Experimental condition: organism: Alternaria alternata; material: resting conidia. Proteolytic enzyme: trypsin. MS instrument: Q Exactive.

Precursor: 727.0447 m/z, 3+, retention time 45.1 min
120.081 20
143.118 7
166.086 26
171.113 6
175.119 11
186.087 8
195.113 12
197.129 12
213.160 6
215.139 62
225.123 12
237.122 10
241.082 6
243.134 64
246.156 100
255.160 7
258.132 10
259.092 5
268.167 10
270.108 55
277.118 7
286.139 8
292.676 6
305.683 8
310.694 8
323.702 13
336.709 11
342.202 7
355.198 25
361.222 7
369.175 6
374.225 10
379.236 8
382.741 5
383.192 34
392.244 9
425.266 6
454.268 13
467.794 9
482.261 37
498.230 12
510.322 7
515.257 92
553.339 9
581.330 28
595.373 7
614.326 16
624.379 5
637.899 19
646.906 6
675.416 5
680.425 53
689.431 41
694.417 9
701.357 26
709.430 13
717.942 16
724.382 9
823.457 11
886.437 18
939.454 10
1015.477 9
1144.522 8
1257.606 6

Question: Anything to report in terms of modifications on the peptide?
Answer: Nope.

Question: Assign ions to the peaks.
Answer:
  175.119 y1
  186.087 GQ internal
  197.129 VP internal
  213.160 LV internal
  215.139 a2
  225.123 b2-H2O
  241.082 EE-H2O internal
  243.134 b2
  246.156 y2
  258.132 y5++
  259.092 EE internal
  270.108 PGD internal
  286.139 GDI internal
  342.202 b3
  369.175 VPGD internal
  383.192 PGDI internal
  482.261 PGDIV internal
  498.230 y5-NH3
  515.257 y5
  581.330 PGDIVV internal
  614.326 y6
  701.357 y7
  724.382 b7
  823.457 b8
  886.437 y9
  1015.477 y10
  1144.522 y11
  1257.606 y12

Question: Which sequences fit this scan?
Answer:
1) ELVPGDIVVIEEGQSVPGDAR (confident)